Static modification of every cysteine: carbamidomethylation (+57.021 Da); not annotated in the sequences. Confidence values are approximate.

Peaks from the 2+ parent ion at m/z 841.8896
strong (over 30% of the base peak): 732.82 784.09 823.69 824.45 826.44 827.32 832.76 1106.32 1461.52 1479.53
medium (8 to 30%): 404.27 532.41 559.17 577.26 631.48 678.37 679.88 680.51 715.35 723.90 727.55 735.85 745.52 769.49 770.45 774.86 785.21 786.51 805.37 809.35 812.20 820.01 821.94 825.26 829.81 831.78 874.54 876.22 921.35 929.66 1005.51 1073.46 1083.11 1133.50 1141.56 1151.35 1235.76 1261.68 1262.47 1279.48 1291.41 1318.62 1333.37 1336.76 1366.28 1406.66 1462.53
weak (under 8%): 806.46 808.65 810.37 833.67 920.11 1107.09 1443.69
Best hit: SMQTETMENVQSIGK
Estimated probability: 99%
Precursor mass error: -0.3 ppm
Explained intensity: 47%
Cleavages seen: 11 of 14
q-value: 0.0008
Source protein: E3 ubiquitin-protein ligase TOM1 (TOM1, Q03280)
Position in protein: 1107-1121
Precursor neutral mass: 1681.765 Da
Stretches of unproven order: S1-M2, S12-I13, G14-K15
Marked peaks: 404.27 y4, 532.41 y5, 559.17 b5-H2O, 577.26 b5, 631.48 y6, 678.37 b6, 732.82 y13^2+, 745.52 y7, 809.35 b7, 810.37 b7 iso1, 832.76 p-H2O^2+, 874.54 y8, 921.35 b8-NH3, 1005.51 y9, 1106.32 y10, 1133.50 b10-H2O, 1151.35 b10, 1235.76 y11, 1261.68 b11-H2O, 1279.48 b11, 1318.62 y12-H2O, 1336.76 y12, 1461.52 b13-H2O, 1462.53 b13-H2O iso1, 1479.53 b13

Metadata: The sample derives from Saccharomyces cerevisiae. Enzyme: trypsin. Spectra were acquired on LTQ Orbitrap. Fragments were measured at unit resolution, so match them within 0.5 m/z.